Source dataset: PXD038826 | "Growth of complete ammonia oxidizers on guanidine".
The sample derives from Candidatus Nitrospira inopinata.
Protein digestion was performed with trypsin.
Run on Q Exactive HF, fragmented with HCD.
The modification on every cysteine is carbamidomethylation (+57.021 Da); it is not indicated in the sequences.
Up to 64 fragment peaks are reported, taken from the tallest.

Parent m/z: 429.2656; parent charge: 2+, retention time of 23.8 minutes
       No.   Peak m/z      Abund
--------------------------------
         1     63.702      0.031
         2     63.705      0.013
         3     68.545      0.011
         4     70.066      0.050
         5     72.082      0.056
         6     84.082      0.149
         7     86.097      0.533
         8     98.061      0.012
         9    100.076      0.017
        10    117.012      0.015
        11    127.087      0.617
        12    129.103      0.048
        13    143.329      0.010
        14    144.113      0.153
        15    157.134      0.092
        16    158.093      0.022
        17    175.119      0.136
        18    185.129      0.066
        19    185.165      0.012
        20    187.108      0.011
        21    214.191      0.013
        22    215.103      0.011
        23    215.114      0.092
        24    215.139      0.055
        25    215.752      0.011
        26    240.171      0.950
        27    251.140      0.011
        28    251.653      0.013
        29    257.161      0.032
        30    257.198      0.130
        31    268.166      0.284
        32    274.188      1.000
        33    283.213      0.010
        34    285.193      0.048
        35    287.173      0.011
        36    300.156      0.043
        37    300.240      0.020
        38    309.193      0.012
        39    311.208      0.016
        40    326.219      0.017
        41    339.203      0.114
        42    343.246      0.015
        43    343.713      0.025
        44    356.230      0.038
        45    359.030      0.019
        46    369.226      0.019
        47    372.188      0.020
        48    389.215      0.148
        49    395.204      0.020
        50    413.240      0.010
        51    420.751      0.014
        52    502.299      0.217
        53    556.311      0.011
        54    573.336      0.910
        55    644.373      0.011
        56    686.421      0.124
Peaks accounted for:
  175.119 y1 +R
  274.188 y2 +V
  389.215 y3 +D
  502.299 y4 +I
  251.653 y4(2+)
  573.336 y5 +A
  287.173 y5(2+)
  686.421 y6 +L
  343.713 y6(2+)
  285.193 b2 +K[Carbamyl]L
  356.230 b3 +A
  158.093 y1-17
  257.161 y2-17
  372.188 y3-17
  556.311 y5-17
  268.166 b2-17
  339.203 b3-17
  144.113 a1
  257.198 a2
  420.751 prec-17(2+)
  157.134 int LA-28
  185.129 int LA
  187.108 int DV-28
  215.103 int DV
  300.156 int AID
  413.240 int LAID
  72.082 Imm-V
  86.097 Imm-L/I
Best hit: K[Carbamyl]LAIDVR [0.90]
Modified residues: carbamylation on K1; Elemental formula: C37H68N12O11; Monoisotopic mass: 856.5131 Da; Matched intensity: 65%; Backbone bonds with an ion: 6 of 6; Species: Candidatus Nitrospira